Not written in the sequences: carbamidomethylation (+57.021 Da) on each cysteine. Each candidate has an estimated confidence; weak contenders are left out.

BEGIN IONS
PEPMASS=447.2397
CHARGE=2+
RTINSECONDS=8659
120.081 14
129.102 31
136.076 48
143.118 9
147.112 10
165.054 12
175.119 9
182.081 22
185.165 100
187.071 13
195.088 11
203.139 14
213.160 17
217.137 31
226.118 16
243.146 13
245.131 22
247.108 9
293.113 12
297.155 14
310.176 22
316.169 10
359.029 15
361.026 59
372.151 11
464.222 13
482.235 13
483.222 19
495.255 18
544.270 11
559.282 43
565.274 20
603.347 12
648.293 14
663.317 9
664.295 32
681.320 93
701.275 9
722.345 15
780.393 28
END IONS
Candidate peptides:
  LVGEANKY | 99%
Mods: none; Calculated monoisotopic mass: 892.4654 Da; Mass error: -0.7 ppm; Explained intensity: 47%; Backbone bonds with an ion: 5 of 7; Species: Schaalia odontolytica
Ion assignments:
* 182.081 = y1
* 310.176 = y2
* 495.255 = y4
* 681.320 = y6
* 780.393 = y7
* 213.160 = b2
* 664.295 = y6-NH3
* 185.165 = a2
* 187.071 = internal GE
* 243.146 = internal NK
* 372.151 = internal GEAN
* 136.076 = immonium Y

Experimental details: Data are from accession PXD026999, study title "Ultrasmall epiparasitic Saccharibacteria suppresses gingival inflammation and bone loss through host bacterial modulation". Biological source: Schaalia odontolytica. Protease for the digest: trypsin. Data were collected on Orbitrap Fusion.